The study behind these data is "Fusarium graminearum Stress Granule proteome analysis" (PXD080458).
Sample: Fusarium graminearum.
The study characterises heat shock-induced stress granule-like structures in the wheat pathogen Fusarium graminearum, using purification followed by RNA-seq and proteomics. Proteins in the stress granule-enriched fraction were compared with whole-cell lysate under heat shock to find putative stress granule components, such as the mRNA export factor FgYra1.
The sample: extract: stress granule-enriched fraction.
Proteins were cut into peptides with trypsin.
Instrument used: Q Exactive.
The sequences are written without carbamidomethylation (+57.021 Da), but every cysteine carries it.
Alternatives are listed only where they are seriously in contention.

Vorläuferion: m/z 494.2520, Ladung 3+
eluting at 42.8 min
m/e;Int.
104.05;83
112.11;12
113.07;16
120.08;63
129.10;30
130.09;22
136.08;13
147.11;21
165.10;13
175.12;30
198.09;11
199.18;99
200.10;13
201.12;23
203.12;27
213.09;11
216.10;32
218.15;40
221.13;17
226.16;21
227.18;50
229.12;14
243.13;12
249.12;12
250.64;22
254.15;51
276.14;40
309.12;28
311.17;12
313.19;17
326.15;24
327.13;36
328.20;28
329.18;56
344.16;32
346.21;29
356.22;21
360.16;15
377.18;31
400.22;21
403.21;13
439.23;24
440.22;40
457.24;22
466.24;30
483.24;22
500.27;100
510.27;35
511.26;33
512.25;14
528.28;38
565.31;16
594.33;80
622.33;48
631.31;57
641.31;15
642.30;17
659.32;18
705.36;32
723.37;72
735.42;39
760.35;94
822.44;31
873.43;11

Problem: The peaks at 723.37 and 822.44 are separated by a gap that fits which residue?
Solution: Observed difference: 99.07. Matching residue: valine (V). Residue mass: 99.07.

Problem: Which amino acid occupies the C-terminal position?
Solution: K, lysine.

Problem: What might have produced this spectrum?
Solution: QSQLAMVETFQAK (confidence 99%)

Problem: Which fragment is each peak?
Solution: 104.05 (immonium M), 120.08 (immonium F), 129.10 (y1-18), 130.09 (y1-17), 147.11 (y1), 198.09 (b2-18), 200.10 (internal QA), 201.12 (y2-17), 216.10 (b2), 218.15 (y2), 221.13 (internal TF-28), 229.12 (internal VE), 249.12 (internal TF), 276.14 (internal FQ), 313.19 (internal QLA), 326.15 (b3-18), 327.13 (b3-17), 328.20 (y3-18), 329.18 (y3-17), 344.16 (b3), 346.21 (y3), 360.16 (internal MVE), 377.18 (internal TFQ), 400.22 (internal SQLA), 403.21 (y7-17^2), 439.23 (b4-18), 440.22 (b4-17), 457.24 (b4), 510.27 (b5-18), 511.26 (b5-17), 528.28 (b5), 594.33 (y5), 641.31 (b6-18), 642.30 (b6-17), 659.32 (b6), 705.36 (y6-18), 723.37 (y6), 822.44 (y7)
Further peaks fit a co-eluting peptide: LLEMPPMR, 2+, precursor 493.76. Ions: 175.12 (y1), 227.18 (b2), 356.22 (b3), 500.27 (y4), 631.31 (y5), 760.35 (y6), 873.43 (y7)